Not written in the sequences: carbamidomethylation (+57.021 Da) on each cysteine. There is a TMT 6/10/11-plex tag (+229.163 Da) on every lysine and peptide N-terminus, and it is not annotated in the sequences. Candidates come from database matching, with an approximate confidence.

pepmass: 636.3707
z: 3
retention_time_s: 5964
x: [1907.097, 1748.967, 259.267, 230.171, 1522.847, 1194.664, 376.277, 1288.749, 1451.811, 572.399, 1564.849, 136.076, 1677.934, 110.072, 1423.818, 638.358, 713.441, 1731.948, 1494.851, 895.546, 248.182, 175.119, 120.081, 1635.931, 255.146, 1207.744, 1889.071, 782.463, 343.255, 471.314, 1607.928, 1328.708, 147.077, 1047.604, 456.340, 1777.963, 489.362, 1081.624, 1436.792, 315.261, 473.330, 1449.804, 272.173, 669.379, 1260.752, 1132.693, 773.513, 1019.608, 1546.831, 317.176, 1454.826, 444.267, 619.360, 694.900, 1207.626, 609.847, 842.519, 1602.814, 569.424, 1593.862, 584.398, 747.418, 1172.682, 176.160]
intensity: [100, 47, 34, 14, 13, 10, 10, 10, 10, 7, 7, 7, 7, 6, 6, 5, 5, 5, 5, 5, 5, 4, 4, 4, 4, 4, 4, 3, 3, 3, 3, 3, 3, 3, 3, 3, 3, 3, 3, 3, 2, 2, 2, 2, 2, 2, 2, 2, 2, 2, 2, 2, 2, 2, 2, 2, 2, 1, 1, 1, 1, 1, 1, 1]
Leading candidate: LQIELAQLQYALPR plus a sodium ion in place of a proton (+21.982 Da), site not determined
Match probability: 0.90
Alternatives: none close
From protein: GTPase HflX (hflX, P94478)
Position in protein: 125-138
Species: Bacillus subtilis
Observed mass: 1906.090 Da
Ion assignments:
m/z 1907.10: prec
m/z 230.17: cleaved tag
m/z 1522.85: b(11)
m/z 1288.75: b(9)
m/z 1451.81: b(10)
m/z 1564.85: y(13)
m/z 136.08: Imm-Y
m/z 1423.82: a(10)
m/z 1494.85: a(11)
m/z 175.12: y(1)
m/z 1635.93: b(12)
m/z 255.15: y(2)-NH3
m/z 343.26: b(1)
m/z 471.31: b(2)
m/z 1607.93: a(12)
m/z 1047.60: b(7)
m/z 1436.79: y(12)
m/z 315.26: a(1)
m/z 272.17: y(2)
m/z 1260.75: a(9)
m/z 1019.61: a(7)
m/z 1546.83: y(13)-H2O
m/z 619.36: y(5)
m/z 584.40: b(3)
m/z 747.42: y(6)
m/z 1172.68: y(10)

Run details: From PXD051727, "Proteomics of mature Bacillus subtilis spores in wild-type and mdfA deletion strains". Taxonomy: Bacillus subtilis PY79. Digestion was done with trypsin. Run on Orbitrap Fusion.